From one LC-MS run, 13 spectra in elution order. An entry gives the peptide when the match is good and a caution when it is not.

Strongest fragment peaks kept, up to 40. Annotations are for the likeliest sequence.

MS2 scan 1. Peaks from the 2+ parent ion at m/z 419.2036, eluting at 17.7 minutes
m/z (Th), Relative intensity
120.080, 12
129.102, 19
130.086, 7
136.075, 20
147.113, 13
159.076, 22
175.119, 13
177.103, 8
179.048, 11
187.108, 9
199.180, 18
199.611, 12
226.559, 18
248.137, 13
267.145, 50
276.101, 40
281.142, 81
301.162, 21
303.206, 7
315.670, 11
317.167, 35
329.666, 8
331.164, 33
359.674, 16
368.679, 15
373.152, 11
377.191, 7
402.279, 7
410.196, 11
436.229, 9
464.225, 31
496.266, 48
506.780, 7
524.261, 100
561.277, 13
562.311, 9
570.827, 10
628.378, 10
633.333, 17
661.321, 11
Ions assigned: 377.191 = b3 | 524.261 = b4 | 661.321 = b5 | 331.164 = b5²⁺ | 359.674 = b6²⁺ | 159.076 = y2-H2O | 496.266 = a4 | 410.196 = parent-H2O²⁺ | 120.080 = immonium F | 136.075 = immonium Y
First choice: RYGFHGT
How sure: likely

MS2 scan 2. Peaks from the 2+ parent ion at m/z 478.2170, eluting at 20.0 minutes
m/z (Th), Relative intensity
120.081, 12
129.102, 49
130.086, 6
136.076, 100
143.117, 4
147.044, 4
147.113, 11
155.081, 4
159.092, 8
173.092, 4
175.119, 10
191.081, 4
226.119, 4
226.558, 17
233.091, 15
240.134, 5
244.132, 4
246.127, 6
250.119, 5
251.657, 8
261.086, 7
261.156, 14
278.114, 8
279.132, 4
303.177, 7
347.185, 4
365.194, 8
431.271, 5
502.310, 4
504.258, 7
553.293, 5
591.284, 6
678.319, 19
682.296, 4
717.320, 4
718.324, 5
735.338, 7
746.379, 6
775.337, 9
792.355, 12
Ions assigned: 147.113 = y1 | 261.156 = y2 | 504.258 = y4 | 591.284 = y5 | 678.319 = y6 | 792.355 = y7 | 278.114 = b2 | 129.102 = y1-H2O | 130.086 = y1-NH3 | 244.132 = y2-NH3 | 775.337 = y7-NH3 | 261.086 = b2-NH3 | 250.119 = a2 | 136.076 = immonium Y | 159.092 = immonium W
First choice: YNSSGWNK
How sure: confident
Elemental formula: C42H58N12O14; Calculated monoisotopic mass: 954.4195 Da; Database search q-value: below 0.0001

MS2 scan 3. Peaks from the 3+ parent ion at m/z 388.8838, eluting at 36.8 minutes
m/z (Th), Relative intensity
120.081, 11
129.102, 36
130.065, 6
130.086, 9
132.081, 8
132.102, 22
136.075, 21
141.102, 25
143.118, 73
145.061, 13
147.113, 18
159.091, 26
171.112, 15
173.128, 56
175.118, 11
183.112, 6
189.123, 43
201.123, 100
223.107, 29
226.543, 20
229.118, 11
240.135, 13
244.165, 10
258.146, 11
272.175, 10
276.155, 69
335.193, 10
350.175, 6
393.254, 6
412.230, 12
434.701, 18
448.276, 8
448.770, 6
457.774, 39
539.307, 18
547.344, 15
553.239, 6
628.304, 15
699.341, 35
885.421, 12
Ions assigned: 175.118 = y1 | 393.254 = y6²⁺ | 457.774 = y7²⁺ | 539.307 = y8²⁺ | 448.770 = y7-H2O²⁺ | 223.107 = a2 | 136.075 = immonium Y
First choice: SYERVEILR
How sure: likely
Alternative assignments: KFELTRGGEK [unlikely]

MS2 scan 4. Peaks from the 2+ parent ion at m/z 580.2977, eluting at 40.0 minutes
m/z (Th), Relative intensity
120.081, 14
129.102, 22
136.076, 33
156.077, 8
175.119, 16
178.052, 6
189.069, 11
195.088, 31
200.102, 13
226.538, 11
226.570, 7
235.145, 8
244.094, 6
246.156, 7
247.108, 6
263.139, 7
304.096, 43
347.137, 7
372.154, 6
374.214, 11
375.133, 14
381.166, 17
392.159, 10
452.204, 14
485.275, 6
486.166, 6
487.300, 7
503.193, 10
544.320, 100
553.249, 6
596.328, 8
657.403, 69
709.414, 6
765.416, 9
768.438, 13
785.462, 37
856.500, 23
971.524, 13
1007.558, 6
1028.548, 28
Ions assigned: 175.119 = y1 | 246.156 = y2 | 374.214 = y3 | 487.300 = y4 | 544.320 = y5 | 657.403 = y6 | 785.462 = y7 | 856.500 = y8 | 971.524 = y9 | 1028.548 = y10 | 189.069 = b2 | 304.096 = b3 | 375.133 = b4 | 503.193 = b5 | 768.438 = y7-NH3 | 486.166 = b5-NH3 | 347.137 = a4 | 200.102 = AQ internal | 244.094 = GDA internal | 372.154 = GDAQ internal
First choice: MGDAQIGLQAR
How sure: confident
Elemental formula: C47H82N16O16S; Calculated monoisotopic mass: 1158.5815 Da; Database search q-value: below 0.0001

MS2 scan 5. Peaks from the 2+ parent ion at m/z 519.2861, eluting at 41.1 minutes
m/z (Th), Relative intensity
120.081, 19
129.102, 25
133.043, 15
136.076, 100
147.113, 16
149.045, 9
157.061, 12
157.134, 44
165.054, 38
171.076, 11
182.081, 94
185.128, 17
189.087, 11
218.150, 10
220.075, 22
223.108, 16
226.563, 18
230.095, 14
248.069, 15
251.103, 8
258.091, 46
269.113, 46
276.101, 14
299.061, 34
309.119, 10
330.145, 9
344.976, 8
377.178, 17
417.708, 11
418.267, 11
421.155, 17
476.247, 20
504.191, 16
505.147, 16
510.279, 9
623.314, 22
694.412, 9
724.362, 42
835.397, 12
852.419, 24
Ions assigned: 147.113 = y1 | 218.150 = y2 | 418.267 = y4 | 694.412 = y6 | 129.102 = y1-H2O | 510.279 = parent-H2O²⁺ | 136.076 = immonium Y
First choice: QSQYLSLAK
How sure: likely

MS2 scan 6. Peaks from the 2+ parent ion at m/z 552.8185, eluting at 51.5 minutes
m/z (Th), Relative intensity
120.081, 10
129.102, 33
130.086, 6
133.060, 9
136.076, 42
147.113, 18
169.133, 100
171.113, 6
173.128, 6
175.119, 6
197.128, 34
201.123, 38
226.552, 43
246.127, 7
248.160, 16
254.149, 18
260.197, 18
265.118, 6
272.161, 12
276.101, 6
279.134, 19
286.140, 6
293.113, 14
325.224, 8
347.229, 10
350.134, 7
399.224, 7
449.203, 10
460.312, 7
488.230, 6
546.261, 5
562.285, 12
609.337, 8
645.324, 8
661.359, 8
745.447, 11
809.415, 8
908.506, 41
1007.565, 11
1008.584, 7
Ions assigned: 147.113 = y1 | 248.160 = y2 | 347.229 = y3 | 460.312 = y4 | 745.447 = y7 | 908.506 = y8 | 197.128 = b2 | 546.261 = b5 | 645.324 = b6 | 129.102 = y1-H2O | 130.086 = y1-NH3 | 169.133 = a2 | 173.128 = VT-CO internal | 201.123 = VT internal | 286.140 = GEV internal | 350.134 = YGE internal | 399.224 = GEVL internal | 449.203 = VYGE internal | 136.076 = immonium Y
First choice: PVYGEVLVTK
How sure: confident
Elemental formula: C52H85N11O15; Calculated monoisotopic mass: 1103.6227 Da; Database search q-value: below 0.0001

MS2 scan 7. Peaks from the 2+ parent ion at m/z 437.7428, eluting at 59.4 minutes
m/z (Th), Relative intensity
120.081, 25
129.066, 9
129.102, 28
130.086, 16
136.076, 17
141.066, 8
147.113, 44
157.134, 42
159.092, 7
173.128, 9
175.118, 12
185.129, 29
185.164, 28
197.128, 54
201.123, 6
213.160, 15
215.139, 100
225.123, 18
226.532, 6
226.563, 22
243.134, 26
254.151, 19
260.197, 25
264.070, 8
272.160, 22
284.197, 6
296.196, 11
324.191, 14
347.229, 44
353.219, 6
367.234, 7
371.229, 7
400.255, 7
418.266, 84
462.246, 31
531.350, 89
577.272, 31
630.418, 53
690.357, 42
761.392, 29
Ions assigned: 175.118 = y1 | 462.246 = y3 | 577.272 = y4 | 690.357 = y5 | 761.392 = y6 | 185.129 = b2 | 157.134 = a2 | 159.092 = immonium W
First choice: LAIDWTR
How sure: confident
Elemental formula: C40H63N11O11; Calculated monoisotopic mass: 873.4709 Da; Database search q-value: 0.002

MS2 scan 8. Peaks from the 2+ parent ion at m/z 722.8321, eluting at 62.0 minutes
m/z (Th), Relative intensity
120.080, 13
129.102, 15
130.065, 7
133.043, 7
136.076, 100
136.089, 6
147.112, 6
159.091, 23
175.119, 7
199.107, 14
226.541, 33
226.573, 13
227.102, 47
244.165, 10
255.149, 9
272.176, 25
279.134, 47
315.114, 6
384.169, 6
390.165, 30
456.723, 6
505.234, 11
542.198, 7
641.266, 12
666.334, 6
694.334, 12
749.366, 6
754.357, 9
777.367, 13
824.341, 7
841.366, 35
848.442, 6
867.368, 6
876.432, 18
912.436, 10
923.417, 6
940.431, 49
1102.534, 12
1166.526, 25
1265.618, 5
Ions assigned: 279.134 = y2 | 505.234 = y4 | 694.334 = b5 | 841.366 = b6 | 940.431 = b7 | 1166.526 = b9 | 390.165 = y3-H2O | 777.367 = b6-CH4SO | 824.341 = b6-NH3 | 876.432 = b7-CH4SO | 923.417 = b7-NH3 | 1102.534 = b9-CH4SO | 272.176 = a2 | 666.334 = a5 | 912.436 = a7 | 199.107 = PE-CO internal | 227.102 = PE internal | 384.169 = HM[+15.9949]V internal | 136.076 = immonium Y | 159.091 = immonium W
First choice: WLEQHM[+15.9949]VPEYP
How sure: possible
Alternative assignments: W[+15.9949]LEQHMVPEYP [unlikely]

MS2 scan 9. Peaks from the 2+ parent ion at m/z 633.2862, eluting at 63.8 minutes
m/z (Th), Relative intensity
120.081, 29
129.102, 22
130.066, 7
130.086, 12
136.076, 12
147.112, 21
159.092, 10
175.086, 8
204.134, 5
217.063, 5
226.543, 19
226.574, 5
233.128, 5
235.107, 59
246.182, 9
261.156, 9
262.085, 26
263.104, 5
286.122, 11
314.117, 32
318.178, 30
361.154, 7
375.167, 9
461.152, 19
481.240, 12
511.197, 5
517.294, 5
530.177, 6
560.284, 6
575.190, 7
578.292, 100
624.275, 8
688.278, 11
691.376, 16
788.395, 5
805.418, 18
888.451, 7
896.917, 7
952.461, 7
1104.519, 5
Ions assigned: 147.112 = y1 | 204.134 = y2 | 261.156 = y3 | 318.178 = y4 | 481.240 = y5 | 578.292 = y6 | 691.376 = y7 | 805.418 = y8 | 952.461 = y9 | 314.117 = b3 | 461.152 = b4 | 575.190 = b5 | 688.278 = b6 | 129.102 = y1-H2O | 130.086 = y1-NH3 | 788.395 = y8-NH3 | 888.451 = y9-CH4SO | 511.197 = b5-CH4SO | 286.122 = a3 | 624.275 = parent-H2O²⁺ | 262.085 = M[+15.9949]N internal | 361.154 = VM[+15.9949]N internal | 375.167 = M[+15.9949]NL internal | 136.076 = immonium Y
First choice: C[+39.9949]AVM[+15.9949]NLPYGGGK
How sure: likely

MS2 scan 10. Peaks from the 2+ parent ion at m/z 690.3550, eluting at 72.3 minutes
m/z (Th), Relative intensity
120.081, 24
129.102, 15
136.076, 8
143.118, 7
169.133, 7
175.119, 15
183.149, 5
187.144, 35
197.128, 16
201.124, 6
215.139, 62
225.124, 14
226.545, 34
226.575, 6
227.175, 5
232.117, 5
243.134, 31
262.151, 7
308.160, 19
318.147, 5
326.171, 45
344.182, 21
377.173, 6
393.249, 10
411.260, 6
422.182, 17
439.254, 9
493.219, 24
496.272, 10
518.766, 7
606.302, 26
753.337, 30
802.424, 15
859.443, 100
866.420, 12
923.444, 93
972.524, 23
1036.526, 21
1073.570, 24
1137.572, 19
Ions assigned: 175.119 = y1 | 262.151 = y2 | 422.182 = y3 | 493.219 = y4 | 606.302 = y5 | 753.337 = y6 | 377.173 = y6²⁺ | 866.420 = y7 | 923.444 = y8 | 1036.526 = y9 | 518.766 = y9²⁺ | 1137.572 = y10 | 243.134 = b2 | 344.182 = b3 | 802.424 = y7-CH4SO | 859.443 = y8-CH4SO | 972.524 = y9-CH4SO | 1073.570 = y10-CH4SO | 225.124 = b2-H2O | 326.171 = b3-H2O | 439.254 = b4-H2O | 496.272 = b5-H2O | 215.139 = a2 | 318.147 = GLM[+15.9949] internal
First choice: ELTIGLM[+15.9949]IAC[+57.0215]SR
How sure: confident
Elemental formula: C57H102N16O19S2; Calculated monoisotopic mass: 1378.6949 Da; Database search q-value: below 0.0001

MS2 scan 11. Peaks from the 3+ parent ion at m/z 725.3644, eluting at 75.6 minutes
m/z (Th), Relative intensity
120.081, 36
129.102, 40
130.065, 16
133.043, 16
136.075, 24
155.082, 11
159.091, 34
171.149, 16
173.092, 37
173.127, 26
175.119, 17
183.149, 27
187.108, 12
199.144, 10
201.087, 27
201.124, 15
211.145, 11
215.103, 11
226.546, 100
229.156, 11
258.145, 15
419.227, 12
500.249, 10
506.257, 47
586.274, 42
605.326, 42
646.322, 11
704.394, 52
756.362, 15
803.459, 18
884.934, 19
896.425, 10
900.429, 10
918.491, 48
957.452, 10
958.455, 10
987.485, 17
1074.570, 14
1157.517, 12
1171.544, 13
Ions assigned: 419.227 = y4 | 506.257 = y5 | 605.326 = y6 | 704.394 = y7 | 803.459 = y8 | 918.491 = y9 | 1074.570 = y11 | 987.485 = y18²⁺ | 201.087 = b2 | 1157.517 = b10 | 129.102 = y1-H2O | 258.145 = y2-NH3 | 896.425 = b8-H2O | 173.092 = a2 | 171.149 = VV-CO internal | 183.149 = PL-CO internal | 187.108 = VS internal | 199.144 = VV internal | 211.145 = PL internal | 215.103 = VD internal | 159.091 = immonium W
First choice: AEPLKMDEWGVDVVVSGSQK
How sure: probable
Elemental formula: C95H152N24O32S; Calculated monoisotopic mass: 2173.0725 Da; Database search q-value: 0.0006

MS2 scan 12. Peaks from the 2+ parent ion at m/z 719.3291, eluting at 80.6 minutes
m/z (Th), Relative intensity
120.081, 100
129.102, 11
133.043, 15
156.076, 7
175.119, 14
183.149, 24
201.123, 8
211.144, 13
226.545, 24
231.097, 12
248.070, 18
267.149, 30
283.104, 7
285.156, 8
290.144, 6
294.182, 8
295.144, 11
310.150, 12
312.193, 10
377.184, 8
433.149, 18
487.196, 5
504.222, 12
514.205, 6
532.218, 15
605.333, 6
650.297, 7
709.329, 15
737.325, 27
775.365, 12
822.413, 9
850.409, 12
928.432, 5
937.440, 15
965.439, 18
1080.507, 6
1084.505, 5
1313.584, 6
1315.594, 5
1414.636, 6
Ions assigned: 294.182 = y2 | 605.333 = y5 | 129.102 = a2 | 120.081 = immonium F | 133.043 = immonium C(cam)
First choice: GVC[+57.0215]ENLC[+57.0215]PDVFK
How sure: possible

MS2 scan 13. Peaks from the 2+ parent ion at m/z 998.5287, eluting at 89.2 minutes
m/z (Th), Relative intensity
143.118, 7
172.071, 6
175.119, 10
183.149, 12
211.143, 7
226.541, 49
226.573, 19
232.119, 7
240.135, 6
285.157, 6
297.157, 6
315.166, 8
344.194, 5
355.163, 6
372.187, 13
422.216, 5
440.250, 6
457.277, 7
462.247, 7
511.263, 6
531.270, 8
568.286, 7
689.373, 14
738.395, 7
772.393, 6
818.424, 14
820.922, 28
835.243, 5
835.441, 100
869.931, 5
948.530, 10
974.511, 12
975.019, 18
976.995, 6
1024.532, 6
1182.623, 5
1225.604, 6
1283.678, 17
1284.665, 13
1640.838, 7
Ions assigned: 511.263 = y4 | 568.286 = y5 | 738.395 = y7 | 835.441 = y8 | 948.530 = y9 | 1182.623 = y11 | 1283.678 = y12 | 315.166 = b3 | 372.187 = b4 | 818.424 = y8-NH3 | 297.157 = b3-H2O | 355.163 = b4-NH3 | 344.194 = a4 | 172.071 = NG internal | 183.149 = IP-CO internal | 211.143 = IP internal | 285.157 = NGI internal | 422.216 = IGHN internal | 462.247 = PGIGH internal
First choice: LSNGIEVTAYIPGIGHNLQ
How sure: confident
Elemental formula: C89H142N24O28; Calculated monoisotopic mass: 1995.0425 Da; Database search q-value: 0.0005

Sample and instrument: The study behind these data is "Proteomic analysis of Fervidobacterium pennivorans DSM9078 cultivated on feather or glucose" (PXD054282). Source species: Fervidobacterium pennivorans DSM 9078. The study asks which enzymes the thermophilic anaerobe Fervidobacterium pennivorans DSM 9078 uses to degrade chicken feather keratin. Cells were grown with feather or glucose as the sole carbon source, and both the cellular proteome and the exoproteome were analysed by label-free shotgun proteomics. Conditions of this sample: strain: DSM 9078; genome: CP003260. The digestion used trypsin. The instrument in this experiment was Orbitrap Exploris 480.